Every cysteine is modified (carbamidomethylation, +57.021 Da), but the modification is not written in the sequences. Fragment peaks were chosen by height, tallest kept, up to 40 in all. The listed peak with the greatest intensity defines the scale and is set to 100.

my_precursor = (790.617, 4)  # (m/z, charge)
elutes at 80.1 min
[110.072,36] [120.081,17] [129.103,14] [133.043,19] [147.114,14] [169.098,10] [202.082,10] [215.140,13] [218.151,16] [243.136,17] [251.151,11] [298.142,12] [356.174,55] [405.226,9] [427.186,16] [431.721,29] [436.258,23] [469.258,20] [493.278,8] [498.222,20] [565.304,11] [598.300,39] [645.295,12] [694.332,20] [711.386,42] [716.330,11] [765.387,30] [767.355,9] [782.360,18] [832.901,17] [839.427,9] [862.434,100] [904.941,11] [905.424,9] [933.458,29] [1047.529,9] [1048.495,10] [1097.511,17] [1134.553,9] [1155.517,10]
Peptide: FAHIEIPVTEHGFGESGGCSNAPAEEAFAK
Estimated confidence: almost certain
PTMs: only the fixed ones | Calculated monoisotopic mass: 3158.4404 Da | Intensity explained: 81% | Neutral mass: 3158.439 Da | Residues whose order the peaks leave open: F1-H3, P7-E15, S16-G17, G18-C19, N21-A22, A24-E25, A27-F28
Fragment matches:
[110.072,36][H immonium] [120.081,17][F immonium] [129.103,14][y1-H2O] [133.043,19][C(cam) immonium] [147.114,14][y1] [169.098,10][internal AP] [202.082,10][internal SN] [215.140,13][internal IE-CO] [218.151,16][y2] [243.136,17][internal IE] [251.151,11][internal HI] [298.142,12][internal PAE] [356.174,55][b3] [405.226,9][?] [427.186,16][internal PAEE] [431.721,29][y8^2] [436.258,23][y4] [469.258,20][b4] [493.278,8][internal HIEI] [498.222,20][internal PAEEA] [565.304,11][y5] [598.300,39][b5] [645.295,12][internal PAEEAF] [694.332,20][?] [711.386,42][b6] [716.330,11][?] [765.387,30][y7] [767.355,9][?] [782.360,18][?] [832.901,17][b15^2] [839.427,9][?] [862.434,100][y8] [904.941,11][b17^2] [905.424,9][?] [933.458,29][?] [1047.529,9][y10] [1048.495,10][?] [1097.511,17][?] [1134.553,9][y11] [1155.517,10][?]

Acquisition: The sample was prepared from Arabidopsis thaliana. Sample conditions: genotype: PRR9:PRR9-GFP transgenic; material: seedlings; treatment: blue light 40 µmol m-2 s-1; time: 5 h blue light from ZT0 (ZT5); medium: MS medium with 3% sucrose; extract: GFP-Trap immunoprecipitation of PRR9-GFP, on-bead trypsin digest. enzyme=trypsin. Fragmentation by HCD; spectra measured on Orbitrap Fusion Lumos.